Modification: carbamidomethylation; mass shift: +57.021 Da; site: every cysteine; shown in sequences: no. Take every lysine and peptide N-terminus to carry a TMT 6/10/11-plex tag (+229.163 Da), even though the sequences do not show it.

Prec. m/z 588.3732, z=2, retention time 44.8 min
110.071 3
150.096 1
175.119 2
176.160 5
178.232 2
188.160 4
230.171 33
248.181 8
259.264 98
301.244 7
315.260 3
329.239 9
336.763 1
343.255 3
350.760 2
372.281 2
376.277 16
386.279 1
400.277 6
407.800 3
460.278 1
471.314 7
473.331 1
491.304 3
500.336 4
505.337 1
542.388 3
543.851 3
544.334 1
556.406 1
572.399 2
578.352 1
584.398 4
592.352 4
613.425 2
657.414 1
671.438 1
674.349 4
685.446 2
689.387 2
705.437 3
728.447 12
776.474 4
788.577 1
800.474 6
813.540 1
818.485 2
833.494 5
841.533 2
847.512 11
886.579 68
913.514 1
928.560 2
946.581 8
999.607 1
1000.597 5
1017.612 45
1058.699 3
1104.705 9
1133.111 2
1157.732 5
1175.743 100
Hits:
- VAALTDK | 99%
Modified residues: only the fixed ones | Explained intensity: 39% | Bonds covered: 6 of 6 | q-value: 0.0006 | Protein: Serine hydroxymethyltransferase (glyA, P39148) | Location: 400-406
Ions assigned:
prec	1175.74
cleaved tag	230.17
y1	376.28
y6	847.51
b1	329.24
b3	471.31
a1	301.24
b6	800.47
b2	400.28
y5	776.47
y3	592.35
b4	584.40
y4	705.44
y2	491.30
a2	372.28
b5	685.45
a4	556.41

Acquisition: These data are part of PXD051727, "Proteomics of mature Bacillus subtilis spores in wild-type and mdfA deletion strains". Biological source: Bacillus subtilis PY79. Digestion of the proteins employed trypsin. Mass spectrometer: Orbitrap Fusion.